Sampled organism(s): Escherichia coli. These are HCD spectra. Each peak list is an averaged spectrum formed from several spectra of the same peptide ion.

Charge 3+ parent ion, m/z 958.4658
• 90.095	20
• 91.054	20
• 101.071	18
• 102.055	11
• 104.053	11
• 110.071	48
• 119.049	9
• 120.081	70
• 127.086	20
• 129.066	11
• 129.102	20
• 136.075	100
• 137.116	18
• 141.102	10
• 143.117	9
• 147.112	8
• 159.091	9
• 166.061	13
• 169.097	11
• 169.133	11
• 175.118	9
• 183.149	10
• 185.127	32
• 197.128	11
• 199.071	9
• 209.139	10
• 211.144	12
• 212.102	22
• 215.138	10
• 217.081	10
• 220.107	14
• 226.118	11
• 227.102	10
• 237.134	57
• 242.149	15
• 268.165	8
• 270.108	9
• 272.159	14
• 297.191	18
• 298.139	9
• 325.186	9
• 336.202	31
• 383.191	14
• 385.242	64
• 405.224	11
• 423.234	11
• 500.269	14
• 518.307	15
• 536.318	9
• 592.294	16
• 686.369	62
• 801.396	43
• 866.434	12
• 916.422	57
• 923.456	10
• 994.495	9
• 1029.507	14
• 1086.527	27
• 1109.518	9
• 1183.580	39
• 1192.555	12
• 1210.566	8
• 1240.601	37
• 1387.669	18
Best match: VHVSISNEGADTYLFGPGIDDSVDLSR[Label:13C(6)15N(4)]
Estimated confidence: 99%
PTMs: a heavy SILAC label on R27
Molecular formula: C118[13C]6H191N29[15N]4O45
Matched intensity: 75%
Bonds covered: 21 of 26
From protein: Inhibitor of g-type lysozyme (pliG, P76002)
Residues: 62-88
Taxon: Escherichia coli
Stretches of unproven order: V1-H2, S6-E8, Y13-L14, S22-V23
Peak labels: 185.127 (y1) | 272.159 (y2) | 385.242 (y3) | 500.269 (y4) | 686.369 (y6) | 801.396 (y7) | 916.422 (y8) | 1029.507 (y9) | 1086.527 (y10) | 1183.580 (y11) | 592.294 (y11^2+) | 1240.601 (y12) | 1387.669 (y13) | 237.134 (b2) | 336.202 (b3) | 423.234 (b4) | 536.318 (b5) | 866.434 (b8) | 923.456 (b9) | 994.495 (b10) | 1109.518 (b11) | 1210.566 (b12) | 405.224 (b4-H2O) | 518.307 (b5-H2O) | 1192.555 (b12-H2O) | 209.139 (a2) | 101.071 (int GA-CO) | 129.066 (int GA) | 199.071 (int DT-H2O) | 212.102 (int GPG) | 217.081 (int DT) | 268.165 (int PGI) | 325.186 (int GPGI) | 383.191 (int PGID) | 102.055 (E immonium) | 110.071 (H immonium) | 120.081 (F immonium) | 136.075 (Y immonium)